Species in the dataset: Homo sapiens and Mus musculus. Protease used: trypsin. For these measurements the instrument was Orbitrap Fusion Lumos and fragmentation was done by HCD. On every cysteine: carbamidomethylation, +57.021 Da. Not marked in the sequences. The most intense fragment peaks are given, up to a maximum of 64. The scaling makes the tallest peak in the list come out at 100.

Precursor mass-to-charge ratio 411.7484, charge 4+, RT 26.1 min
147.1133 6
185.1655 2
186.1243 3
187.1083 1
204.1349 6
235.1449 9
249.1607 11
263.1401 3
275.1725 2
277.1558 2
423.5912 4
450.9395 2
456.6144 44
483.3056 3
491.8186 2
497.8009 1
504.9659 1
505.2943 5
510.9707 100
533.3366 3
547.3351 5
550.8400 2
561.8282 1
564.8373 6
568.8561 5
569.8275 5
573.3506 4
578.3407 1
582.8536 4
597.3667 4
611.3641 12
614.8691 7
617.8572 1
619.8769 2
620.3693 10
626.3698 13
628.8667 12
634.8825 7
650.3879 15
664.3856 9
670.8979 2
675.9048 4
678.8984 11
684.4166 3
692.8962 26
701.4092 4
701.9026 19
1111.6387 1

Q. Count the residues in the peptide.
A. 14 amino acid residues.

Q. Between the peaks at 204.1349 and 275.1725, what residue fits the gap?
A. The distance between the peaks is 71.0376, which fits the residue mass of alanine (A), 71.0371.

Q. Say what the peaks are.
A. y13³⁺ = 510.97 | y12³⁺ = 456.61 | y11-NH3²⁺ = 626.37 | a2 = 249.16 | int(YV-CO) = 235.14 | y11²⁺ = 634.88 | y2 = 204.13 | y1 = 147.11 | y10-NH3²⁺ = 569.83 | y12-NH3²⁺ = 675.90 | y11³⁺ = 423.59 | y2-H2O = 186.12 | int(YV) = 263.14 | y12²⁺ = 684.42 | y3 = 275.17 | b2 = 277.16 | y2-NH3 = 187.11 | y10²⁺ = 578.34

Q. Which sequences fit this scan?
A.
1) IYVLLRRQAQQAGK | 0.99

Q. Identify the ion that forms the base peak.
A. m/z 510.9707 corresponds to y13³⁺, i.e. the last 13 residues (YVLLRRQAQQAGK), charge 3+.

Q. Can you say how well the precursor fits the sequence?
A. The calculated m/z comes out at 411.7481, for an error of +0.8 ppm.